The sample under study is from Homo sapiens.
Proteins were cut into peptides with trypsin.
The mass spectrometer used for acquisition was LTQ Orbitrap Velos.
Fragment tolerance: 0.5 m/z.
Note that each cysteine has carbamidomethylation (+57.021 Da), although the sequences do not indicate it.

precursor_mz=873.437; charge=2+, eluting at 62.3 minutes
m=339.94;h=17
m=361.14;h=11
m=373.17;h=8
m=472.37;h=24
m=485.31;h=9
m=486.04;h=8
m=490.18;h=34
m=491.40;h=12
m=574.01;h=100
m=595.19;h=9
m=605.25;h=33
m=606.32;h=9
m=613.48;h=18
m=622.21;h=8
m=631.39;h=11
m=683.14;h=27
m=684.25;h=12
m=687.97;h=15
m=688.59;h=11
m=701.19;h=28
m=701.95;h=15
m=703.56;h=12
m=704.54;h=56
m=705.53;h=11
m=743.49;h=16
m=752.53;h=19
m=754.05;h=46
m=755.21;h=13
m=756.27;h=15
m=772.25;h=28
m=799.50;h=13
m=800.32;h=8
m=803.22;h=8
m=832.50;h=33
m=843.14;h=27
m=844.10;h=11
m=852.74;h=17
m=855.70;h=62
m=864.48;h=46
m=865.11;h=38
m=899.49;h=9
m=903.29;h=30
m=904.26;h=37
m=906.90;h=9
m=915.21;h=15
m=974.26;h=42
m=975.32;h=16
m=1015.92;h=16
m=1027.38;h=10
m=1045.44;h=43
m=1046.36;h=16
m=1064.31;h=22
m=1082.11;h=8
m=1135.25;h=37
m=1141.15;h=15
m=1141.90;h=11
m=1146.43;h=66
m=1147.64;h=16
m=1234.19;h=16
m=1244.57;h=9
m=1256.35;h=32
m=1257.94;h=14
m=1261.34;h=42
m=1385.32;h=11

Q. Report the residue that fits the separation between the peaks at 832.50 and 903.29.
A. A difference of 70.79 is observed; it matches alanine (A), residue mass 71.04.

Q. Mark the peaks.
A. y3 361.14, b4 485.31, y4 490.18, y11 2+ 574.01, y5 605.25, y5 isotope 606.32, y12 2+ 631.39, b6-H2O 683.14, y13 2+ 687.97, b6 701.19, y6 704.54, y6 isotope 705.53, y14 2+ 752.53, b7-H2O 754.05, b7 772.25, y7 832.50, b8 843.14, b8 isotope 844.10, prec-H2O 2+ 864.48, prec-NH3 2+ 865.11, y8 903.29, y9 974.26, y9 isotope 975.32, y10-H2O 1027.38, y10 1045.44, y10 isotope 1046.36, y11 1146.43, y12-NH3 1244.57, b12 1256.35, y12 1261.34, b13 1385.32

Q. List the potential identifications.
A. [Gln->pyro-Glu]-QMELDTAAAKVDELTK (prob. 99%)

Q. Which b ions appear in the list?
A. b4, b6, b7, b8, b12 and b13.